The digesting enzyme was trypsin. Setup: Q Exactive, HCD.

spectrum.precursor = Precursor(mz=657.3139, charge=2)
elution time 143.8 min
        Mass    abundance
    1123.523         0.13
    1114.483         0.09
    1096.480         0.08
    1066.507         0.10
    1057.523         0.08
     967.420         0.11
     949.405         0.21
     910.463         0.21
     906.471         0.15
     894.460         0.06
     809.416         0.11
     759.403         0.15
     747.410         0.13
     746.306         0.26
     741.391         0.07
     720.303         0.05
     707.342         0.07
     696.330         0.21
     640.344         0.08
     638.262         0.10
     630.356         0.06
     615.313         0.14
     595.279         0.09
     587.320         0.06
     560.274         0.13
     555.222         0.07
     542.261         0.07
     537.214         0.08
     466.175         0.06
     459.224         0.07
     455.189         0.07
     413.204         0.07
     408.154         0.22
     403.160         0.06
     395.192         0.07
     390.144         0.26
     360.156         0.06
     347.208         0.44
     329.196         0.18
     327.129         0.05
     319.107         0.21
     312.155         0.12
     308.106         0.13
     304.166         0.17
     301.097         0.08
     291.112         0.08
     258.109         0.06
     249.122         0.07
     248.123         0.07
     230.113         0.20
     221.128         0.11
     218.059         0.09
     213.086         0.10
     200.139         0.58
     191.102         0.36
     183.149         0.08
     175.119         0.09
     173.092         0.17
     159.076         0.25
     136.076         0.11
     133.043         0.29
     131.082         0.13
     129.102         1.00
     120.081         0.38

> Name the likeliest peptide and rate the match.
{"AKFPDVTFC[Carbamidomethyl]GTA": 0.99}

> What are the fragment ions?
[(120.081, "immonium F"), (131.082, "GT-CO internal"), (133.043, "immonium C(cam)"), (159.076, "GT internal"), (173.092, "y2-H2O"), (191.102, "y2"), (200.139, "b2"), (213.086, "PD internal"), (218.059, "C[Carbamidomethyl]G internal"), (221.128, "TF-CO internal"), (230.113, "y3-H2O"), (248.123, "y3"), (249.122, "TF internal"), (301.097, "C[Carbamidomethyl]GT-H2O internal"), (308.106, "FC[Carbamidomethyl] internal"), (312.155, "PDV internal"), (319.107, "C[Carbamidomethyl]GT internal"), (329.196, "b3-H2O"), (347.208, "b3"), (360.156, "FPD internal"), (390.144, "y4-H2O"), (408.154, "y4"), (413.204, "PDVT internal"), (459.224, "FPDV internal"), (466.175, "TFC[Carbamidomethyl]G internal"), (537.214, "y5-H2O"), (542.261, "b5-NH3"), (555.222, "y5"), (560.274, "PDVTF internal"), (638.262, "y6-H2O"), (640.344, "b6-H2O"), (720.303, "PDVTFC[Carbamidomethyl] internal"), (741.391, "b7-H2O"), (759.403, "b7"), (906.471, "b8"), (949.405, "y9-H2O"), (967.420, "y9"), (1066.507, "b9"), (1096.480, "y10-H2O"), (1114.483, "y10"), (1123.523, "b10")]

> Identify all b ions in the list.
b2, b3, b7, b8, b9 and b10.

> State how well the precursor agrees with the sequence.
A theoretical m/z of 657.3134 puts the error at +0.8 ppm.